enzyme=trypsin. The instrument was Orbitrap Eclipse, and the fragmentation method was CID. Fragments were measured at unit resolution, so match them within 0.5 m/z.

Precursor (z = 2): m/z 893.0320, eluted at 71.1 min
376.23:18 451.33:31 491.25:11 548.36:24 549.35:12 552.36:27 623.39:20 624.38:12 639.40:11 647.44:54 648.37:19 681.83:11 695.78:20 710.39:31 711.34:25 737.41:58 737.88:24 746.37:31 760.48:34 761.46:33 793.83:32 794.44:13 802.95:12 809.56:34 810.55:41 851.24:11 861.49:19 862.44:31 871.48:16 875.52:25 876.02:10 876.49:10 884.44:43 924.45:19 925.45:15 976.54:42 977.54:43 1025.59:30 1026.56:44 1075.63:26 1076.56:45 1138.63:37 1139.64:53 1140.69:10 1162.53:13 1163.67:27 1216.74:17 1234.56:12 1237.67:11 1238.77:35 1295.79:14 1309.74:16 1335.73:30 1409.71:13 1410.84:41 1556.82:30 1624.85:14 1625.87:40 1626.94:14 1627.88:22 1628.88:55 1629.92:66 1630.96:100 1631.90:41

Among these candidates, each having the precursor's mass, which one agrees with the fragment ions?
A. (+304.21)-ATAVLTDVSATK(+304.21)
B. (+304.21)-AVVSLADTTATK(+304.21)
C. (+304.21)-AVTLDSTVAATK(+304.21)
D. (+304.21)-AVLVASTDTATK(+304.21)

A
The b and y ions that match come to 18 for A, 6 for B, 9 for C and 7 for D.

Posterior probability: 99%
What each peak is: 647.44: b4, 976.54: b7, 1138.63: y8, 809.56: y5, 760.48: b5, 710.39: y4, 451.33: y1, 1025.59: y7, 552.36: y2, 1075.63: b8, 548.36: b3, 623.39: y3, 924.45: y6, 861.49: b6, 648.37: b4 M+1, 376.23: b1, 1162.53: b9, 1409.71: y11, 1237.67: y9